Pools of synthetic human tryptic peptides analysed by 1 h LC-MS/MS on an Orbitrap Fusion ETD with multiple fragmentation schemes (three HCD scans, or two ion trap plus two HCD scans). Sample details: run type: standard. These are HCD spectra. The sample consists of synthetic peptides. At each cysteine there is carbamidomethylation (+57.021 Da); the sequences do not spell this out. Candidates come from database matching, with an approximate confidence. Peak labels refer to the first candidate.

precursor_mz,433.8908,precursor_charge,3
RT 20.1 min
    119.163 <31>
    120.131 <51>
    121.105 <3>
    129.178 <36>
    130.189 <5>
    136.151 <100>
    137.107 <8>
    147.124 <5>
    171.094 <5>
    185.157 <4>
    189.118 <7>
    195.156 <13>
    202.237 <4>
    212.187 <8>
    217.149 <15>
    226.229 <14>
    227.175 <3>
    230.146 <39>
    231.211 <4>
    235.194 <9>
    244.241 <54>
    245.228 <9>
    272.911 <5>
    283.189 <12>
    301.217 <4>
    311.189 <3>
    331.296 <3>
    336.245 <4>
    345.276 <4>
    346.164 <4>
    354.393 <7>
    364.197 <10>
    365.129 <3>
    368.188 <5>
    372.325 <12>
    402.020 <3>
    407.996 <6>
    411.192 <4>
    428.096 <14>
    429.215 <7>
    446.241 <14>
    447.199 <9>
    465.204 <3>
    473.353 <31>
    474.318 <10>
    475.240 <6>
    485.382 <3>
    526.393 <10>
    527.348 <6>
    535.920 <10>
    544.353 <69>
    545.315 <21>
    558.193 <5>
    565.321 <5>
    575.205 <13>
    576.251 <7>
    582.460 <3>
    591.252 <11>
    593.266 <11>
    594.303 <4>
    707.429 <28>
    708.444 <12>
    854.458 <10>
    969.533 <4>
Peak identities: 544.353 = y5, 593.266 = b5
Match: TQTDFYATKPK - 60%
Observed mass: 1298.651 Da